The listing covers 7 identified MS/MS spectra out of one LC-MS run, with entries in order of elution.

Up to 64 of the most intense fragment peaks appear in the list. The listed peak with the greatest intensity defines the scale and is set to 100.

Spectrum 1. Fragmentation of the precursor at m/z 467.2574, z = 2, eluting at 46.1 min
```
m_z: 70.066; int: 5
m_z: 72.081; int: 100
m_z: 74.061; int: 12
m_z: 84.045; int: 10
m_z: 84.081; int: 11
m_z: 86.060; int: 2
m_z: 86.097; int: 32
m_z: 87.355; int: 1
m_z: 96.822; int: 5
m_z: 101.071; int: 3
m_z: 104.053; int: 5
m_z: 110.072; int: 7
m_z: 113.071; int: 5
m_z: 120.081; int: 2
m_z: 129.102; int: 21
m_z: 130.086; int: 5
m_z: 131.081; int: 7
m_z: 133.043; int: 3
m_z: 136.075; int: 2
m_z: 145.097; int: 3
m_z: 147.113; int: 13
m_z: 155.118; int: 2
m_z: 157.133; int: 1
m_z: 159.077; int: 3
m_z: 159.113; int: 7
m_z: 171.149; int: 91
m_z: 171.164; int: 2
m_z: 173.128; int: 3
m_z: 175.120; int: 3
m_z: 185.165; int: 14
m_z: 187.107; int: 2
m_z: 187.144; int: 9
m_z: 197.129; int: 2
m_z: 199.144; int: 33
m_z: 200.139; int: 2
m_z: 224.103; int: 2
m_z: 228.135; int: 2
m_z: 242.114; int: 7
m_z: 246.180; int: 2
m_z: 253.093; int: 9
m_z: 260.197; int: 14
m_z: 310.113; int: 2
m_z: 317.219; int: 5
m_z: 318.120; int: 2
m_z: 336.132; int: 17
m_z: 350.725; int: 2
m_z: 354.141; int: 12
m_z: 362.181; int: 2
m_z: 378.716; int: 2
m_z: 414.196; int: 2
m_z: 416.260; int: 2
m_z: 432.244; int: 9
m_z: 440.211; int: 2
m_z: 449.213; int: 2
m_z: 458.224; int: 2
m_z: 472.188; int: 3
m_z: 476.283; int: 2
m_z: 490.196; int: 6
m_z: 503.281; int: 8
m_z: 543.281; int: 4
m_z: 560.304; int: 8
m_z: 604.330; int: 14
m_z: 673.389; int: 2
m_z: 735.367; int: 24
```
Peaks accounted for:
y1 147.113
y2 246.180
y3 317.219
y4 432.244
y5 503.281
y6 604.330
y7 735.367
b2 199.144
y1-H2O 129.102
y1-NH3 130.086
a2 171.149
imm(V) 72.081
imm(T) 74.061
imm(K-NH3) 84.081
imm(M) 104.053
Peptide candidates: {"VVMTADAVK": "almost certain, 99%"}
Chemical formula: C40H72N10O13S; Monoisotopic mass: 932.5001 Da; Order not shown by the fragments: none

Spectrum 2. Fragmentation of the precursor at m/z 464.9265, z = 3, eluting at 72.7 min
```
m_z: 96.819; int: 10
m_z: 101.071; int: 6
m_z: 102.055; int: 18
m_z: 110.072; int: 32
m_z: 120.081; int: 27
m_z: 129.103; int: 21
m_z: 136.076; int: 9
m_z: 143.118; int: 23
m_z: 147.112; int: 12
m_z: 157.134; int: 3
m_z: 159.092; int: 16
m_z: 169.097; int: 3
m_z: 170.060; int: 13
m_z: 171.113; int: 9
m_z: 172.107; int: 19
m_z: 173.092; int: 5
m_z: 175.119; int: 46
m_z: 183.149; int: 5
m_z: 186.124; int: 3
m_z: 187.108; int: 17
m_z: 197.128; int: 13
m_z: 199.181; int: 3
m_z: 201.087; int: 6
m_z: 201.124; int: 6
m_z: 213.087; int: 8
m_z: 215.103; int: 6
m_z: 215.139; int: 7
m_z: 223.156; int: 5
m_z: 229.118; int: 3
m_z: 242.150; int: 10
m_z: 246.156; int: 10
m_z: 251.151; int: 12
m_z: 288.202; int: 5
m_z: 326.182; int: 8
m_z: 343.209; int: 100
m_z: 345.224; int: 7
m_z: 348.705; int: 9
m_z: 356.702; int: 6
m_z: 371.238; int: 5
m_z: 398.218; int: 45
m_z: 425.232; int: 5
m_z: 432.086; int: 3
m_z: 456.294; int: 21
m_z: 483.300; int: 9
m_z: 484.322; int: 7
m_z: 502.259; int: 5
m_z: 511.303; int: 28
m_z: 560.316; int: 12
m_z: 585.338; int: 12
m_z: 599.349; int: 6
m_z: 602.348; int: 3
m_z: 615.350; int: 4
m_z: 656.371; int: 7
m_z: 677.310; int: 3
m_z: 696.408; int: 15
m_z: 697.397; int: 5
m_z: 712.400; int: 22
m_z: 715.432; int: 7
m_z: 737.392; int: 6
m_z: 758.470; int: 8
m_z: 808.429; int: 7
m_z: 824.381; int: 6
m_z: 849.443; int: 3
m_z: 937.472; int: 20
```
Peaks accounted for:
y1 175.119
y2 246.156
y3 343.209
y3++ 172.107
y4 456.294
y5 585.338
y6 656.371
b3 398.218
b4 511.303
b6 737.392
b7 808.429
b8 937.472
y3-NH3 326.182
internal-PA 169.097
internal-EA-CO 173.092
internal-EA 201.087
internal-HI-CO 223.156
internal-HI 251.151
imm(E) 102.055
imm(H) 110.072
imm(F) 120.081
Peptide candidates: {"LFHIPEAEIPAR": "almost certain, 99%"}
Chemical formula: C65H101N17O17; Monoisotopic mass: 1391.7561 Da; Order not shown by the fragments: L1-H3, P5-E6

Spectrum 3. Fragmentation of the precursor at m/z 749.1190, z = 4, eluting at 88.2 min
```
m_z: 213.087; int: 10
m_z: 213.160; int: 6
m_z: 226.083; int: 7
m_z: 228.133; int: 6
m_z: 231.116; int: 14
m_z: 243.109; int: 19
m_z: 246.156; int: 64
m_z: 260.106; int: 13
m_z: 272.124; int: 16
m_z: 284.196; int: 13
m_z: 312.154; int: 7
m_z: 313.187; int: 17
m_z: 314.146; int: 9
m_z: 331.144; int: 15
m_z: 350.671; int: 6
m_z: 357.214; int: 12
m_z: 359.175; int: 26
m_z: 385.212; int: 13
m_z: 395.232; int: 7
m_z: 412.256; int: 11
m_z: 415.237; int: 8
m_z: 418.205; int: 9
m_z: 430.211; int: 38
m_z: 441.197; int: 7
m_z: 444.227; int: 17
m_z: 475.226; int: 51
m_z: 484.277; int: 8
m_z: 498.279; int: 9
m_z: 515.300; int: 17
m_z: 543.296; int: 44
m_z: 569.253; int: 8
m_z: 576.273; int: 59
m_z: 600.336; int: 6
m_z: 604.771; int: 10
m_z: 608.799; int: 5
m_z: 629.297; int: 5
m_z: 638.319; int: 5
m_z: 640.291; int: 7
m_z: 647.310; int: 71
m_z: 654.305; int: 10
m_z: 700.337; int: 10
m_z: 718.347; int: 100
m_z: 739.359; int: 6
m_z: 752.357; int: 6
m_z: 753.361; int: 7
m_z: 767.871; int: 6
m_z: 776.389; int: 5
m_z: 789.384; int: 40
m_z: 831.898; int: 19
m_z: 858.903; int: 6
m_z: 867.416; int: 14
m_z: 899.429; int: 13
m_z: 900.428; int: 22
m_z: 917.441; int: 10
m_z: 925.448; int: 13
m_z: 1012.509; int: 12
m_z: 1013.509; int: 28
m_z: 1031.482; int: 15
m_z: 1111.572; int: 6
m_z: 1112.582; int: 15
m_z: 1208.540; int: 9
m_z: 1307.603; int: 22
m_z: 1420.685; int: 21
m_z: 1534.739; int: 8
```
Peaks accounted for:
y2 246.156
y4 418.205
y5 475.226
y6 576.273
y7 647.310
y8 718.347
y9 789.384
y10 917.441
y11 1031.482
b2 231.116
b3 359.175
b4 430.211
b5 543.296
b17++ 925.448
y7-H2O 629.297
y8-H2O 700.337
y8-H2O++ 350.671
y10-H2O 899.429
a5 515.300
internal-PD 213.087
internal-VI 213.160
internal-IN 228.133
internal-NQ 243.109
internal-MQ 260.106
internal-PDV 312.154
internal-QAL 313.187
internal-NQA 314.146
internal-MQA 331.144
internal-PDVE 441.197
internal-MQAL 444.227
internal-PDVEQ 569.253
internal-PDVEQA 640.291
Peptide candidates: {"VMQALPDVEQAVTHAC[+57.0215]VINQAAATGGDAR": "almost certain, 99%"}
Chemical formula: C124H205N39O43S2; Monoisotopic mass: 2992.4495 Da; Order not shown by the fragments: V1-M2, P6-V17, G26-D27, A28-R29
Likely also present: VGDIVIFNDGYGVK (2+, m/z 748.39): b3 272.124, b5 484.277, y7 752.357, y9 1012.509, y10 1111.572

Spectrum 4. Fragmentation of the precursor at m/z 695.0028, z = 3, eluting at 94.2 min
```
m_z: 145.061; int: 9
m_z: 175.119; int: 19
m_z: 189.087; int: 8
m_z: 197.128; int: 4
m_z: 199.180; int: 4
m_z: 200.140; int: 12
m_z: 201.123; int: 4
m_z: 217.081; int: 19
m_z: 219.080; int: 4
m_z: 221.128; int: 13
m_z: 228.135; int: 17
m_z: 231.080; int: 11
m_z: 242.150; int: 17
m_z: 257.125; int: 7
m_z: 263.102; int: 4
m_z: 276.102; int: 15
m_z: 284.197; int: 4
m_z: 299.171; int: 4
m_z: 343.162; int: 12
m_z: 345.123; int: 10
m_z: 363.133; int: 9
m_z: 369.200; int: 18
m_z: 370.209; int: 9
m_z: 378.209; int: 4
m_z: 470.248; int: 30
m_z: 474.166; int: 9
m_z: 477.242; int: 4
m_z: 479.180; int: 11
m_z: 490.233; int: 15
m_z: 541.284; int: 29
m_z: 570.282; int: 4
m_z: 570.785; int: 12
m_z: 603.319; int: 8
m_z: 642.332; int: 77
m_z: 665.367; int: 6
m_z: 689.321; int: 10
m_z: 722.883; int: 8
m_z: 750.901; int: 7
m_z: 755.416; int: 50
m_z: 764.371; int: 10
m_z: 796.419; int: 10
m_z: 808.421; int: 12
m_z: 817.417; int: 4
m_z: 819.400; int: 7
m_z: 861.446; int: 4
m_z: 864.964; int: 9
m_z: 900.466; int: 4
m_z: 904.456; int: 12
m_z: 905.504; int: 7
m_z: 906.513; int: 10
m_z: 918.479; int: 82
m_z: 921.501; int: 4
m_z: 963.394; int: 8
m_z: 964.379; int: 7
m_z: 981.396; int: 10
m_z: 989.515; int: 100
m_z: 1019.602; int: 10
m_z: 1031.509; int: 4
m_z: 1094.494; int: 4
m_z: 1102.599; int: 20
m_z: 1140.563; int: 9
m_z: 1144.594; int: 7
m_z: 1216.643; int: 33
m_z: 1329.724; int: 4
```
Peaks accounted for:
y1 175.119
y3 369.200
y4 470.248
y5 541.284
y6 642.332
y7 755.416
y7++ 378.209
y8 918.479
y9 989.515
y10 1102.599
y11 1216.643
y12 1329.724
y12++ 665.367
y13++ 722.883
y14++ 796.419
y16++ 904.456
b2 145.061
b3 276.102
b4 363.133
b9 981.396
y8-H2O 900.466
b4-H2O 345.123
b5-H2O 474.166
b9-H2O 963.394
b9-NH3 964.379
parent-NH3+++ 689.321
internal-SE-CO 189.087
internal-IN-CO 200.140
internal-SE 217.081
internal-MS 219.080
internal-IN 228.135
internal-FD 263.102
internal-NIA 299.171
internal-DIN 343.162
internal-SEFD 479.180
internal-FDIN 490.233
Peptide candidates: {"SGMSEFDINIAYLTATGHR": "almost certain, 99%"}
Chemical formula: C90H139N25O30S; Monoisotopic mass: 2081.9840 Da; Order not shown by the fragments: S1-G2, G17-H18
Likely also present: GALLLDISGVIVDKPDSSQR (3+, m/z 695.05): b3 242.150, y4 477.242, y7 817.417, y9 1031.509, y10 1144.594

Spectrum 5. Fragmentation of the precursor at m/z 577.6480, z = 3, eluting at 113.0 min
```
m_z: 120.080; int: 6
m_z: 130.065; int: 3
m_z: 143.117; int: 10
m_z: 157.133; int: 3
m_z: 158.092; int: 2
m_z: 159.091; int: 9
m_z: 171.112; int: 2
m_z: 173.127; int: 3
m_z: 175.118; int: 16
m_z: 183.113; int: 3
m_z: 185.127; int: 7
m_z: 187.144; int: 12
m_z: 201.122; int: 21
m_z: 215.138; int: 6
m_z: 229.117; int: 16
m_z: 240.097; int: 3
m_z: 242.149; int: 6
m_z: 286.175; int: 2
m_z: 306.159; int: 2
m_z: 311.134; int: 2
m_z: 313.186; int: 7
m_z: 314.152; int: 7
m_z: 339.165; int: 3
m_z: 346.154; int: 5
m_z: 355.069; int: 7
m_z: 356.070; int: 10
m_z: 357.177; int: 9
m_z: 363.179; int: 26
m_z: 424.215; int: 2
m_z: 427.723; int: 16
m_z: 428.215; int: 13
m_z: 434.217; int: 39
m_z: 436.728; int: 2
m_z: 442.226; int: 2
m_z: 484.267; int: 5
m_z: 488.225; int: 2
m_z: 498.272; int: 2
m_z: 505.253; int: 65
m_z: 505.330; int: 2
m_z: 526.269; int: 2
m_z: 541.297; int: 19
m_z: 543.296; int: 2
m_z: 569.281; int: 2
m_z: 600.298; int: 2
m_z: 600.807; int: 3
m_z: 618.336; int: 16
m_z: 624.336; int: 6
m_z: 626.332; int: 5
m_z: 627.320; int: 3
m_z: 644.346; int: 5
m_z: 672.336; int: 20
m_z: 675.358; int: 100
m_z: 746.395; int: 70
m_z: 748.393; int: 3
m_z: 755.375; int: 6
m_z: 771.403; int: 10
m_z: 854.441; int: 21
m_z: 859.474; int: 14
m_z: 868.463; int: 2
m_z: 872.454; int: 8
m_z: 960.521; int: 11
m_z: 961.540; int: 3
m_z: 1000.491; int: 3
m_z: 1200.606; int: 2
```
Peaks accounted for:
y1 175.118
y2 306.159
y3 363.179
y4 434.217
y5 505.253
y6 618.336
y7 675.358
y8 746.395
y9 859.474
y10 960.521
b2 229.117
b3 357.177
b4 428.215
b5 541.297
b6 672.336
b7 771.403
b8 872.454
y1-NH3 158.092
y3-NH3 346.154
y5-NH3 488.225
b3-H2O 339.165
b8-H2O 854.441
a2 201.122
internal-GI-CO 143.117
internal-AL-CO 157.133
internal-GI 171.112
internal-AL 185.127
internal-TI-CO 187.144
internal-TI 215.138
internal-IAG 242.149
internal-TIA 286.175
internal-QAL 313.186
internal-EQAL 442.226
Peptide candidates: {"VEQALMVTIAGIAAGMR": "almost certain, 99%"}
Chemical formula: C74H131N21O22S2; Monoisotopic mass: 1729.9219 Da; Order not shown by the fragments: V1-E2

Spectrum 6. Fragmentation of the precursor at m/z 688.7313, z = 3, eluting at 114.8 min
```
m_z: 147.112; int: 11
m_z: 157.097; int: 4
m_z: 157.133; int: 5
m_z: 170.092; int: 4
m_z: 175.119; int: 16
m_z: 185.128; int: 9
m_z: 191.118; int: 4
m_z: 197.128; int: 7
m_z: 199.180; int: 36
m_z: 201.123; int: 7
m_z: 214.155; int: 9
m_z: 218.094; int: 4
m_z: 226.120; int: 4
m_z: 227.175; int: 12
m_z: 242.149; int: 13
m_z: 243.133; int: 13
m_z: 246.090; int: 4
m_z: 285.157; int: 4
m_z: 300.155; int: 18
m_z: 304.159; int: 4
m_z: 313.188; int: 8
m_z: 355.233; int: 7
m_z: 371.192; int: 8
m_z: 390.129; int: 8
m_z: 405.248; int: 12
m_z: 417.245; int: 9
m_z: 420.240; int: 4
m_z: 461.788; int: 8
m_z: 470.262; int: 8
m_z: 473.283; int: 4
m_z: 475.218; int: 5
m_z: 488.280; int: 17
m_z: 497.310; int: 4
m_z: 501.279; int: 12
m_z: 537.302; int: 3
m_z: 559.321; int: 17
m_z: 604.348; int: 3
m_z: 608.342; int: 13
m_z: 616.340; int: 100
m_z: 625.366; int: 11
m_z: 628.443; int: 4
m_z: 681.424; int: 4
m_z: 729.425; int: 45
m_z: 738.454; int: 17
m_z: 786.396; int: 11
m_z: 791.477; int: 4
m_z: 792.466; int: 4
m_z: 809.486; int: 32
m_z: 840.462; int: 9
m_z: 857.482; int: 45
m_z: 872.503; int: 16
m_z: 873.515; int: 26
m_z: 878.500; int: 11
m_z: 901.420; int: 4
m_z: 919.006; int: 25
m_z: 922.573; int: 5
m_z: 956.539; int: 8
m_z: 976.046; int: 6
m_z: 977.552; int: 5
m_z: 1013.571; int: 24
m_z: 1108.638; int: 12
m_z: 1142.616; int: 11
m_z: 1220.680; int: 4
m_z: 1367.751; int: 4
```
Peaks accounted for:
y1 175.119
y2 304.159
y3 417.245
y4 488.280
y5 559.321
y6 616.340
y7 729.425
y8 857.482
y10 1013.571
y11 1142.616
b2 242.149
b3 355.233
b6 625.366
b7 738.454
b8 809.486
b9 922.573
b11 1108.638
y8-NH3 840.462
y8-H2O++ 420.240
y9-NH3++ 470.262
b5-NH3 537.302
b6-NH3 608.342
b8-H2O 791.477
b8-NH3 792.466
a2 214.155
internal-GV 157.097
internal-AL-CO 157.133
internal-AL 185.128
internal-LI-CO 199.180
internal-LI 227.175
internal-LE 243.133
internal-GVQ 285.157
internal-LEG 300.155
internal-IQA 313.188
internal-ALEG 371.192
Peptide candidates: {"QLIQAALALEGVQLGAALER": "almost certain, 99%"}
Chemical formula: C91H158N26O28; Monoisotopic mass: 2063.1739 Da; Order not shown by the fragments: Q1-L2, Q4-A6

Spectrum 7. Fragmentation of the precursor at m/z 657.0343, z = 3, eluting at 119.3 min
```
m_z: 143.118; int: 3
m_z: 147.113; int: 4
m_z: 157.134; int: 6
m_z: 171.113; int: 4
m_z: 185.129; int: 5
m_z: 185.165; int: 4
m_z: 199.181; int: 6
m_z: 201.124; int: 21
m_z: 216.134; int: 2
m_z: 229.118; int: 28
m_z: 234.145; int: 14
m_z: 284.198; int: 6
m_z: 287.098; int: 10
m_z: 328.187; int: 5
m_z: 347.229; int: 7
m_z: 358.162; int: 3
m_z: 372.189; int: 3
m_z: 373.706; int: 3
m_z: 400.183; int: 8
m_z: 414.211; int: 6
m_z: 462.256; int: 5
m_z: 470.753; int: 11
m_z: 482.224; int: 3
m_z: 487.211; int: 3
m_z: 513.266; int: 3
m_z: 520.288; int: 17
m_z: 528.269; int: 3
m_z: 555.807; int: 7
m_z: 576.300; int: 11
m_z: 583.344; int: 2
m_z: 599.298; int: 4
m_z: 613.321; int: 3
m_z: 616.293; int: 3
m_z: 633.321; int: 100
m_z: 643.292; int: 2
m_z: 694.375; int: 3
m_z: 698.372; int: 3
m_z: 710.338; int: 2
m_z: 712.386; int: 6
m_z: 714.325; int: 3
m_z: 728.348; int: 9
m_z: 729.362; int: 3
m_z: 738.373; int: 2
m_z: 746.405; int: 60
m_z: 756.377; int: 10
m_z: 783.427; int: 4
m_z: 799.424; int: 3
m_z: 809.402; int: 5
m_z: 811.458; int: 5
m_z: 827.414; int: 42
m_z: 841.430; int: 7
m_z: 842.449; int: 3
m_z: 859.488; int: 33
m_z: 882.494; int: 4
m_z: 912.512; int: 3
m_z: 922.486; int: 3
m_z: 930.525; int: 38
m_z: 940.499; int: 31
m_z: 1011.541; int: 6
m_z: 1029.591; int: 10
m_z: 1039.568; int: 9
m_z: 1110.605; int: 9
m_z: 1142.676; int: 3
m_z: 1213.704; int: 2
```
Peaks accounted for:
y1 147.113
y2 234.145
y3 347.229
y4 462.256
y5 576.300
y6 633.321
y7 746.405
y7++ 373.706
y8 859.488
y9 930.525
y10 1029.591
y11 1142.676
b2 229.118
b3 328.187
b6 643.292
b7 756.377
b8 827.414
b9 940.499
b10 1039.568
b11 1110.605
y2-H2O 216.134
y6-NH3 616.293
y9-H2O 912.512
b7-H2O 738.373
b8-H2O 809.402
b9-H2O 922.486
a2 201.124
a8 799.424
internal-GL-CO 143.118
internal-LA-CO 157.134
internal-GL 171.113
internal-LA 185.129
internal-ALV 284.198
internal-GND 287.098
internal-EVE 358.162
internal-IGND 400.183
Peptide candidates: {"VEVEEGLALVALIGNDLSK": "almost certain, 99%"}
Chemical formula: C87H149N21O30; Monoisotopic mass: 1968.0779 Da; Order not shown by the fragments: V1-E2, E4-G6

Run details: The biological material was derived from Escherichia coli. Benchmark for protein-based stable isotope probing (Protein-SIP) algorithms. Escherichia coli was grown to near-complete labeling on M9 glucose in which 1% or 10% of the glucose was single-carbon (13C2) or fully labeled (13C1-6) 13C glucose, in triplicate cultures. Labeled cells were then mixed with unlabeled cells at fixed ratios (50% to 99% unlabeled) to test quantification of partial labeling. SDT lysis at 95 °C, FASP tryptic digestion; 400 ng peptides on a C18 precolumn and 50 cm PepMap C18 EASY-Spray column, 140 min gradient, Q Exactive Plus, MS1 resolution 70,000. The sample: strain: K-12; material: cell pellet; medium: M9 minimal medium with glucose. Cleavage enzyme: trypsin. MS/MS on Q Exactive Plus, fragmentation by HCD.